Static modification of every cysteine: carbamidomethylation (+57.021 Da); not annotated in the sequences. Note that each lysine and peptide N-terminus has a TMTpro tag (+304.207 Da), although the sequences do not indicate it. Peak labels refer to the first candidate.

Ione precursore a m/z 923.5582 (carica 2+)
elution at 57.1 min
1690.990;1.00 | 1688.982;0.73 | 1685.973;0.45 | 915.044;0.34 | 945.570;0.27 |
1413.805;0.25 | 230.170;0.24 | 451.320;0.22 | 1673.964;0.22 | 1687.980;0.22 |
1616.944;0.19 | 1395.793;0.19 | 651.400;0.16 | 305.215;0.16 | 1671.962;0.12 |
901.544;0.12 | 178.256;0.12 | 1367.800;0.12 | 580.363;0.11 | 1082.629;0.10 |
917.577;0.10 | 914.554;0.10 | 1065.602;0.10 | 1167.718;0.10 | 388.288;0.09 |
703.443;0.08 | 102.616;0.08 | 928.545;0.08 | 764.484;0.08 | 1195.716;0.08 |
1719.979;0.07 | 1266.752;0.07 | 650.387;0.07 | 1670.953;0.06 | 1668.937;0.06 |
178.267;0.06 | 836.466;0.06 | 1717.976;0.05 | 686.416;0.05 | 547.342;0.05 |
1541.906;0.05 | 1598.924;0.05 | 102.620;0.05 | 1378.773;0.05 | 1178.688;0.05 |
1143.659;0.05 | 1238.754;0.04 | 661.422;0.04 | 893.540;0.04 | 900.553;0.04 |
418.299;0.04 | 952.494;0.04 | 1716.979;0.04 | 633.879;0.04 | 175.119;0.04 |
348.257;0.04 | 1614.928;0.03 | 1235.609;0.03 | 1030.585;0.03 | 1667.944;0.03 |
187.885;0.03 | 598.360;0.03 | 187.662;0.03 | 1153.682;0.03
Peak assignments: 915.044 = precursor-NH3++, 945.570 = b5, 451.320 = y1, 1395.793 = b9, 651.400 = y3, 305.215 = intact tag, 901.544 = y5, 1367.800 = a9, 580.363 = y2, 1082.629 = b6, 917.577 = a5, 914.554 = precursor-H2O++, 1065.602 = b6-NH3, 1167.718 = a7, 703.443 = b3, 928.545 = b5-NH3, 764.484 = y4, 1195.716 = b7, 1266.752 = b8, 650.387 = y8++, 686.416 = b3-NH3, 547.342 = b2, 1378.773 = b9-NH3, 1178.688 = b7-NH3, 1238.754 = a8, 418.299 = b1, 633.879 = b8++, 1030.585 = y6, 598.360 = b7++
Call: LERLEHLAEK - 99%
Monoisotopic mass: 1845.0969 Da
Mass error: +2.7 ppm
Bonds covered: 9 of 9
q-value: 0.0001
Protein: Alpha-actinin-2 (Actn2, Q9JI91)
Location: 396-405
Taxon: Mus musculus
Order taken from the database: none

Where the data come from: Sample from Mus musculus. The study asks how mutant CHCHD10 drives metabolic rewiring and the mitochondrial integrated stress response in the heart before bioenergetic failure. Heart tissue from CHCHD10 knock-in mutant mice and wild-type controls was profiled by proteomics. Experimental condition: material: heart. Proteolysis: trypsin. Note that the data were acquired on Orbitrap Fusion Lumos with HCD fragmentation.